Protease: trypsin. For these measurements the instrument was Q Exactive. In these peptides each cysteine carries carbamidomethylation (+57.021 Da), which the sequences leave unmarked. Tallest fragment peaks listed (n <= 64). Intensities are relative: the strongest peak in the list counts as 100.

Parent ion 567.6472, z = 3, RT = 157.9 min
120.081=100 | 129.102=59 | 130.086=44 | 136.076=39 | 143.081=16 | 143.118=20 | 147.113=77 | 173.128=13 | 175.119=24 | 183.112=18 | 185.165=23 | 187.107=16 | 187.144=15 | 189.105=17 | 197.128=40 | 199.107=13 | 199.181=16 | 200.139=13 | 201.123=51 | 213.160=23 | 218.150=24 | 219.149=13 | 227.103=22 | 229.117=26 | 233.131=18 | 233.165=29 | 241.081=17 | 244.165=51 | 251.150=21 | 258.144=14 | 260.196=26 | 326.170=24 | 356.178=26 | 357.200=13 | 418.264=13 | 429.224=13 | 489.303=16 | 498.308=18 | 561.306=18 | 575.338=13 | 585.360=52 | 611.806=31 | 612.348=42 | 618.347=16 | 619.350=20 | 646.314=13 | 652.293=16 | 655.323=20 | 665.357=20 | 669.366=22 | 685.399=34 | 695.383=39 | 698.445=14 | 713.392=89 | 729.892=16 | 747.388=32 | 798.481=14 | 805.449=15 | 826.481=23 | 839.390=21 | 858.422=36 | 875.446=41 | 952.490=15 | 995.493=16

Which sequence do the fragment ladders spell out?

The neutral mass calculated from the precursor m/z 567.6472 and charge 3+ is 1699.920 Da.

y fragments, read from the C-terminus, starting with one water and one proton (19.018):
y1 147.113: +128.095 = K
y2 218.150: +71.037 = A
y4 418.264: +200.114 = a gap, perhaps L/I + S, or T + V
y5 489.303: +71.039 = A
y6 618.347: +129.044 = E
y7 747.388: +129.041 = E
y8 875.446: +128.058 = Q
The last y ion falls 825.48 short of MH+, which corresponds to a gap of unknown composition

Starting from a proton (1.007), the b series reads from the N-terminus:
b 498.308: +497.301 = a gap of unknown composition
b 612.348: +114.040 = N
b 713.392: +101.044 = T
b 826.481: +113.089 = L/I

Together the steps give (497.301 Da)NTLQEEA(200.114 Da)AK, with each open stretch written as its mass. Leu and Ile weigh the same, so both are written L.

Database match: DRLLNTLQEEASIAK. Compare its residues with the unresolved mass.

The gap of 497.301 is DRLL, calculated 497.296.
The gap of 200.114 is SI, calculated 200.116.
Calculated mass 1699.910 Da; observed 1699.920 Da.

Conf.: 99%
Peak assignments:
* 147.113 = y1
* 218.150 = y2
* 418.264 = y4
* 489.303 = y5
* 618.347 = y6
* 747.388 = y7
* 875.446 = y8
* 498.308 = b4
* 612.348 = b5
* 713.392 = b6
* 357.200 = b6++
* 826.481 = b7
* 129.102 = y1-H2O
* 130.086 = y1-NH3
* 200.139 = y2-H2O
* 201.123 = y2-NH3
* 858.422 = y8-NH3
* 429.224 = y8-H2O++
* 695.383 = b6-H2O
* 685.399 = a6
* 798.481 = a7